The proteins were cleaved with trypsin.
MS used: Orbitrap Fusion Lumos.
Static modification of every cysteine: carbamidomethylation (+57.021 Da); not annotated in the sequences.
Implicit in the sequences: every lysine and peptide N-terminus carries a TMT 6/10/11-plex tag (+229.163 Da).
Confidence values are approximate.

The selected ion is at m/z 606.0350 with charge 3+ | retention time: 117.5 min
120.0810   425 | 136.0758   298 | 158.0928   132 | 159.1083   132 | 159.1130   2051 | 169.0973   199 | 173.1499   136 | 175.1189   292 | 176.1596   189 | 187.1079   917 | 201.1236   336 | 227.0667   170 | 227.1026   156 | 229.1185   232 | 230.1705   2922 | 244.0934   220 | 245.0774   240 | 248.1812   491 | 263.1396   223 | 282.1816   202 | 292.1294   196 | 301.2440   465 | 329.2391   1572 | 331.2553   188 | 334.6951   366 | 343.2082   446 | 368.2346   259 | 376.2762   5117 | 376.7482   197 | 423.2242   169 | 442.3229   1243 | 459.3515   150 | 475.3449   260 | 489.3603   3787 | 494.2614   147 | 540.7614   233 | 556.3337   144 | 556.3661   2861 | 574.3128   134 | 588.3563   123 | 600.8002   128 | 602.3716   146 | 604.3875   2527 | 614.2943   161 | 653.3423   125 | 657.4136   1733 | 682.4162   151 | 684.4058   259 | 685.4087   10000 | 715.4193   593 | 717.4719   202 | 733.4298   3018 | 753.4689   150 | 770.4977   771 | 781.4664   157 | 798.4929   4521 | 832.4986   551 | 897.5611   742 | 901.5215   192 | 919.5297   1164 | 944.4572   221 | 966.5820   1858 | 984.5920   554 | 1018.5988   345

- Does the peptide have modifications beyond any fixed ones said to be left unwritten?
  None.

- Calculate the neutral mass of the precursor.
  1815.083 Da. Working: subtract the proton mass 1.00728 from the m/z, then multiply by 3.

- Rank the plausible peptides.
  VLNELVSVEDLK [0.99]

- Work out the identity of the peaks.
  159.1130 → int. VS-CO
169.0973 → int. VS-H2O
187.1079 → int. VS
201.1236 → int. VE-CO
227.0667 → int. ED-H2O
229.1185 → int. VE
230.1705 → intact tag
244.0934 → int. NE
245.0774 → int. ED
301.2440 → a1
329.2391 → b1
376.2762 → y1
442.3229 → b2
489.3603 → y2
556.3661 → b3
604.3875 → y3
657.4136 → a4
685.4087 → b4
715.4193 → y4-H2O
733.4298 → y4
770.4977 → a5
781.4664 → b5-NH3
798.4929 → b5
832.4986 → y5
897.5611 → b6
901.5215 → y6-H2O
919.5297 → y6
966.5820 → b7-H2O
984.5920 → b7
1018.5988 → y7